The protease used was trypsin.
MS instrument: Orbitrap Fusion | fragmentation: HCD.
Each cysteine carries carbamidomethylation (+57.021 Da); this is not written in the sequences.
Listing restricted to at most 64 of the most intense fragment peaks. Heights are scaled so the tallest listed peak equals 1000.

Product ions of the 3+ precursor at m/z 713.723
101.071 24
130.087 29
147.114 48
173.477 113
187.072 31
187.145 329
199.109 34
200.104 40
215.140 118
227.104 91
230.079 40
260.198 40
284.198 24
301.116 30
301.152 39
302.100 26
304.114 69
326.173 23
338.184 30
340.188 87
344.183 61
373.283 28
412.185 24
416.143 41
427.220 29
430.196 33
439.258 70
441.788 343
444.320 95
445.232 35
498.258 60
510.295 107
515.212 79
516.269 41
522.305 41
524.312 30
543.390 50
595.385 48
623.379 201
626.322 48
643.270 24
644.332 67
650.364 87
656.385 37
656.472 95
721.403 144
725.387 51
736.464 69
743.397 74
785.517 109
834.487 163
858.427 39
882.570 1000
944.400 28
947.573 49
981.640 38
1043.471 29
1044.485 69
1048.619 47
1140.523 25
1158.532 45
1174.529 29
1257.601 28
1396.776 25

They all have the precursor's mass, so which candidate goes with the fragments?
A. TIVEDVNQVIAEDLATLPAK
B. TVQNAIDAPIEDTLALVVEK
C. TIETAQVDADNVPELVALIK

Final answer: C, TIETAQVDADNVPELVALIK.

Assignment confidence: almost certain, 99%
What each peak is:
y8	882.570
y8 2+	441.788
y3 2+	187.145
internal-PELVAL	623.379
b2	215.140
y7	785.517
internal-PELVA	510.295
y4	444.320
y6	656.472
internal-PE	227.104
internal-PEL	340.188
b7	743.397
internal-VPEL	439.258
b10	1044.485
b6	644.332
b3	344.183
b5-H2O	498.258
b7-H2O	725.387
y5	543.390
b6-H2O	626.322
y1	147.114
b11	1158.532
internal-DADN	416.143
b5	516.269
internal-DN	230.079
y2	260.198
internal-AQ	200.104
b8	858.427
internal-TAQ	301.152
y9	981.640
b4	445.232
internal-PE-CO	199.109
internal-ETAQ	430.196
internal-DA	187.072
internal-ADN	301.116
b4-H2O	427.220
y1-NH3	130.087
y3	373.283
b12	1257.601
internal-DAD	302.100
b11-H2O	1140.523
y13	1396.776
internal-LVA	284.198
immonium Q	101.071
b3-H2O	326.173
Another precursor seems to contribute: TSDIAGDGTTTATILAQAIYR [z=3] - b3 304.114, y2 338.184, y4 522.305, y5 650.364, y6 721.403, y7 834.487, y8 947.573, y9 1048.619